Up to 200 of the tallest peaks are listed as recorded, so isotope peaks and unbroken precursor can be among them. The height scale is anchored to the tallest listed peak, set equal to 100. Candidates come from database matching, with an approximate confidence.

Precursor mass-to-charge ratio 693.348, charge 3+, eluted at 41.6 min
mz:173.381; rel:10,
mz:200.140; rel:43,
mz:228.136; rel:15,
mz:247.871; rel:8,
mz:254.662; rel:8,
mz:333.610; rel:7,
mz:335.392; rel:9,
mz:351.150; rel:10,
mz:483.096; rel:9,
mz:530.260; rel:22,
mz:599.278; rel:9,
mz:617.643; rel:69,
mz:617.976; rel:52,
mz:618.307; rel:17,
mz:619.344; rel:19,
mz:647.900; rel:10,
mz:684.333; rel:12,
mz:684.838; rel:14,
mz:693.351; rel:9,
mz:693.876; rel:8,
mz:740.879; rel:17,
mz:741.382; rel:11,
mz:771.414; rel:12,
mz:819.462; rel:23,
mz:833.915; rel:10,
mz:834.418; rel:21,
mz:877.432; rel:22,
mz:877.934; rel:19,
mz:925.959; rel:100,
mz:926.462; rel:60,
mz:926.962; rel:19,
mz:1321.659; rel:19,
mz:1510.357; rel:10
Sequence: NLPSWLN[+0.9840]ISSGHGLAPGGN[+0.9840]GK
Reliability: 80%
Matched peaks:
m/z 200.140: a2
m/z 228.136: b2
m/z 530.260: y6
m/z 617.643: y19(3+)
m/z 617.976: y19(3+) 13C
m/z 618.307: y19(3+) 13C2
m/z 684.333: y15(2+)
m/z 684.838: y15(2+) 13C
m/z 693.351: precursor(3+)
m/z 740.879: y16(2+)
m/z 741.382: y16(2+) 13C
m/z 833.915: y17(2+)
m/z 877.432: y18(2+)
m/z 877.934: y18(2+) 13C
m/z 925.959: y19(2+)
m/z 926.462: y19(2+) 13C
m/z 926.962: y19(2+) 13C2

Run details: The biological source of the sample is Ferrimicrobium acidiphilum DSM 19497. Digestion of the proteins employed trypsin. Setup: Orbitrap Fusion, HCD.